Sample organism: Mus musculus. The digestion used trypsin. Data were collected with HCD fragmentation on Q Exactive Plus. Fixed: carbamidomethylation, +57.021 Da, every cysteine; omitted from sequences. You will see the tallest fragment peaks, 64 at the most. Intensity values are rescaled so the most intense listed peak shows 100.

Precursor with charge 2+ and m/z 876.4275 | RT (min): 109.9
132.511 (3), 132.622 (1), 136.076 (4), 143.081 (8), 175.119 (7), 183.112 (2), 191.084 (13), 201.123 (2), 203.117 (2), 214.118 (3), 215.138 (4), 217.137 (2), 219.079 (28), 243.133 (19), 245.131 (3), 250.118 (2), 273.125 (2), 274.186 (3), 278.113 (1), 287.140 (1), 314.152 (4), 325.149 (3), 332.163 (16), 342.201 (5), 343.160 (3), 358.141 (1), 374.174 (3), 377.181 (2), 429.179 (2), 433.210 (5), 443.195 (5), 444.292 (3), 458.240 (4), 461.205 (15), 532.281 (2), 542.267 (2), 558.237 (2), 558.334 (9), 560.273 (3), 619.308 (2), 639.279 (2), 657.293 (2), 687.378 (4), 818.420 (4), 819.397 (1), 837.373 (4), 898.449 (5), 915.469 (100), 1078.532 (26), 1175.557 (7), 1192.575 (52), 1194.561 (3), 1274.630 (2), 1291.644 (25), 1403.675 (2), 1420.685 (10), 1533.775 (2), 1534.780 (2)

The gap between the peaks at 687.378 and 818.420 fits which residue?
That is a gap of 131.042, so it matches methionine (M) (residue mass 131.040).

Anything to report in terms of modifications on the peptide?
No, none to report.

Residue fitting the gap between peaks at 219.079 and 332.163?
The gap equals 113.084 and corresponds to leucine or isoleucine (L/I), which has a residue mass of 113.084.

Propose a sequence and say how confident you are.
SMLEVNYPMENGIVR, 0.99

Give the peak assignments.
175.119 = y1, 274.186 = y2, 444.292 = y4, 558.334 = y5, 687.378 = y6, 818.420 = y7, 915.469 = y8, 458.240 = y8(2+), 1078.532 = y9, 1192.575 = y10, 1291.644 = y11, 1420.685 = y12, 1533.775 = y13, 219.079 = b2, 332.163 = b3, 461.205 = b4, 560.273 = b5, 837.373 = b7, 898.449 = y8-NH3, 1175.557 = y10-NH3, 314.152 = b3-H2O, 443.195 = b4-H2O, 542.267 = b5-H2O, 657.293 = b6-NH3, 191.084 = a2, 433.210 = a4, 532.281 = a5, 214.118 = VN internal, 215.138 = LE-CO internal, 217.137 = ML-CO internal, 243.133 = LE internal, 245.131 = ML internal, 250.118 = NY-CO internal, 278.113 = NY internal, 325.149 = EVN-H2O internal, 342.201 = LEV internal, 343.160 = EVN internal, 358.141 = PME internal, 374.174 = MLE internal, 377.181 = VNY internal, 136.076 = Y immonium, 1534.780 = y13 isotope

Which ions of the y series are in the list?
y1, y2, y4, y5, y6, y7, y8, y9, y10, y11, y12 and y13.

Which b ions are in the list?
b2, b3, b4, b5 and b7.